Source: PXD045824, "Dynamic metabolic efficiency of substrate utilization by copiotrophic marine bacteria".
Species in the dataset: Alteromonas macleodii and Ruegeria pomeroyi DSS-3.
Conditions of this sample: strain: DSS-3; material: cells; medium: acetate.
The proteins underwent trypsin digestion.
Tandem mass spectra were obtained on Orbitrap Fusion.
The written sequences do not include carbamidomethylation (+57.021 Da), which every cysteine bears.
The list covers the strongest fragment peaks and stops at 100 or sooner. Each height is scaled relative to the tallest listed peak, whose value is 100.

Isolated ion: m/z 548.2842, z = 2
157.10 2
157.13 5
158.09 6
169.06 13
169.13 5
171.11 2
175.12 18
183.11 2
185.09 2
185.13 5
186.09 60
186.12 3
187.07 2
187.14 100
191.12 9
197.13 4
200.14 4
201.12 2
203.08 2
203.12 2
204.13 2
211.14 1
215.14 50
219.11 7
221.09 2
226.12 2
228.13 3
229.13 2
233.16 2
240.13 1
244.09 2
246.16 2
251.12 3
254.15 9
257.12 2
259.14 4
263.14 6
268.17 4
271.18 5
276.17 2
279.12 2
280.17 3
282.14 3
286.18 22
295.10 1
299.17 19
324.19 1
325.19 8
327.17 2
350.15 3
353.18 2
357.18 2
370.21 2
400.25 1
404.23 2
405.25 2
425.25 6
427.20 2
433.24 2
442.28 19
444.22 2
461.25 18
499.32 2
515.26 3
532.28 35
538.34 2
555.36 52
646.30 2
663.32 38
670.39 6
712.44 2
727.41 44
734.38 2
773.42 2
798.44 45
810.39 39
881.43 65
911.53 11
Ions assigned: a2 (187.14), y8 (881.43), int GQ (186.09), b2 (215.14), y7 (810.39), y6 (663.32), y5 (532.28), b3 (286.18), y4 (461.25), y1 (175.12), int AF-CO (191.12), int AF (219.11), y1-NH3 (158.09), int LA-CO (157.13), int LA (185.13), b3-H2O (268.17), b2-H2O (197.13), y2-NH3 (259.14), int AFM (350.15), y5-NH3 (515.26), int FM-CO (251.12), y4-NH3 (444.22), a4 (405.25), int AGQ (257.12), b4 (433.24), y3 (404.23), int FM (279.12), int MA (203.08), y6-NH3 (646.30), y2 (276.17)
Top hit: TLAFMAGQTR - very strong, 99%
Chemical formula: C47H78N14O14S
Monoisotopic mass: 1094.5543 Da
Precursor mass error: -0.4 ppm
Share of listed intensity explained: 62%
Observed mass: 1094.554 Da
Stretches of unproven order: T1-L2